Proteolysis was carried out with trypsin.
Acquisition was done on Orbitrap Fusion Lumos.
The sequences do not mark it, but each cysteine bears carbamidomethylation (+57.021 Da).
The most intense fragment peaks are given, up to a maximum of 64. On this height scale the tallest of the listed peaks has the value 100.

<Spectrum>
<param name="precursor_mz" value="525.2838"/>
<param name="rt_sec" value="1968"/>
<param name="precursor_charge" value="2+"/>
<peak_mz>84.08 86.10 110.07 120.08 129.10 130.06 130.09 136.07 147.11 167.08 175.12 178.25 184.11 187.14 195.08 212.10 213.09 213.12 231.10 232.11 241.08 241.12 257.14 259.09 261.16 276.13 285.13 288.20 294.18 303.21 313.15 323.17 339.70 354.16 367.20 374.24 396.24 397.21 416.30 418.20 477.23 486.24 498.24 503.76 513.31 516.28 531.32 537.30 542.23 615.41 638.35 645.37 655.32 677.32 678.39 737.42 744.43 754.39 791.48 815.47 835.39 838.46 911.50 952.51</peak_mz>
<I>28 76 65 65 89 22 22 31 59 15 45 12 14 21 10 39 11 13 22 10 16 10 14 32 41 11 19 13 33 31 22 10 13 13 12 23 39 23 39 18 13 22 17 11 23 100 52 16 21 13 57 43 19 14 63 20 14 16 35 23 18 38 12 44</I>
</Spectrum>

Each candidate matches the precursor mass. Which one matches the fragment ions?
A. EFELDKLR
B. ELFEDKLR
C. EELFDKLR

EELFDKLR, candidate C.

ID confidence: firm
Fragment assignments:
prec-H2O^2+: 516.28
immonium L/I: 86.10
immonium F: 120.08
y5: 678.39
y4: 531.32
y1: 175.12
y3: 416.30
y6^2+: 396.24
y6: 791.48
b2: 259.09
immonium K-NH3: 84.08
y4-H2O: 513.31
a2: 231.10
b2-H2O: 241.08
b3-H2O: 354.16
y2: 288.20
y5^2+: 339.70